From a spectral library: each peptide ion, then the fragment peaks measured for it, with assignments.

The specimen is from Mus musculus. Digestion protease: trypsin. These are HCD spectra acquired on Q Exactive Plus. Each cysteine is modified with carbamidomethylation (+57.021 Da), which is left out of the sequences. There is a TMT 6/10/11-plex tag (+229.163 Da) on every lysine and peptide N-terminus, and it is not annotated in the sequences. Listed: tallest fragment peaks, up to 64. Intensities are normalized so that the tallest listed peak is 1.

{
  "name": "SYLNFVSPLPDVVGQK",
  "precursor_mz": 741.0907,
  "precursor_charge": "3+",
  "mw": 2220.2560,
  "peaks": [[101.07, 0.056, "immonium Q"], [110.07, 0.228], [115.09, 0.061], [120.08, 0.795, "immonium F"], [136.08, 0.115, "immonium Y"], [157.10, 0.109, "internal VG"], [159.09, 0.102], [169.10, 0.046, "internal VS-H2O"], [171.15, 0.044], [175.12, 0.071], [183.15, 0.307, "internal PL-CO"], [185.09, 0.243, "internal SP"], [187.11, 0.089, "internal VS"], [188.16, 0.055], [211.14, 0.143, "internal PL"], [213.09, 0.941, "internal PD"], [226.12, 0.062], [230.17, 0.655, "cleaved tag"], [248.18, 0.335], [284.16, 0.118, "internal VSP"], [298.18, 0.078, "internal SPL"], [312.15, 0.536, "internal PDV"], [316.16, 0.067], [317.20, 0.125, "b1"], [376.27, 0.602, "y1"], [383.23, 0.063], [411.22, 0.084, "internal PDVV"], [414.29, 0.060], [423.22, 0.047, "internal PLPD"], [427.73, 0.046], [452.27, 0.050, "a2"], [454.76, 0.043], [471.31, 0.051], [480.26, 0.287, "b2"], [486.29, 0.154, "y7(2+)"], [499.77, 0.057], [504.33, 0.197, "y2"], [513.77, 0.183], [527.37, 0.050], [532.36, 0.047], [544.33, 0.058, "y3-NH3"], [560.35, 0.064], [561.35, 1.000, "y3"], [570.31, 0.075], [593.35, 0.280, "b3"], [637.37, 0.139], [654.03, 0.047], [660.42, 0.472, "y4"], [679.39, 0.049, "a4"], [707.39, 0.821, "b4"], [757.41, 0.063], [759.49, 0.130, "y5"], [814.52, 0.049], [825.98, 0.047], [826.46, 0.191, "a5"], [854.46, 0.494, "b5"], [874.52, 0.060, "y6"], [925.53, 0.047, "a6"], [953.53, 0.281, "b6"], [971.57, 0.448, "y7"], [1022.55, 0.230, "b7-H2O"], [1040.56, 0.245, "b7"], [1181.71, 0.062, "y9"], [1250.69, 0.069, "b9"]]
}
Confidence in the match: 0.99